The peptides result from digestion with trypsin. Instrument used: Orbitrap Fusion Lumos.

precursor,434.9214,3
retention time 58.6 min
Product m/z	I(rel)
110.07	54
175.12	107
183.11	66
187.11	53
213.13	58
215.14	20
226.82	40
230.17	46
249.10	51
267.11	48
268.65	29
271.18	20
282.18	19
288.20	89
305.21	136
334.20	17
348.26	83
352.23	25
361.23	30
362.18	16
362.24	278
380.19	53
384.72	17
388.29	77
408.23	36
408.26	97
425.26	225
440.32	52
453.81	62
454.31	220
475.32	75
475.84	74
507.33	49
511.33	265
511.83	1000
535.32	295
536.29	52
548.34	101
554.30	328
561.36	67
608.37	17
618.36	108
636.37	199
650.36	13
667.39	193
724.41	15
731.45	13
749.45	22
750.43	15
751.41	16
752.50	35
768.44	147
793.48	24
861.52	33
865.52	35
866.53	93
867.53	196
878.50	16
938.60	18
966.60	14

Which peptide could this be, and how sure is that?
{"[TMTpro]-MVTLEHLR": "99%"}

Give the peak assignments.
110.07  immonium H
175.12  y1
213.13  y3^2
268.65  y4-18^2
271.18  y2-17
288.20  y2
305.21  whole tag
334.20  y5^2
362.18  internal-LEH-18
380.19  internal-LEH
384.72  y6^2
408.23  y3-17
408.26  a1
425.26  y3
507.33  a2
535.32  b2
554.30  y4
608.37  a3
618.36  b3-18
636.37  b3
650.36  y5-17
667.39  y5
731.45  b4-18
749.45  b4
750.43  y6-18
751.41  y6-17
768.44  y6
878.50  b5

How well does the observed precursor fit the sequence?
m/z calculated: 434.9223. Resulting error: -2.0 ppm.

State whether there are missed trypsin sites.
It has none.

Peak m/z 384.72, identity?
You are looking at y6^2 at m/z 384.72, which corresponds to the last 6 residues (TLEHLR), charge 2+.

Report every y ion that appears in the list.
y1, y2, y3, y4, y5 and y6.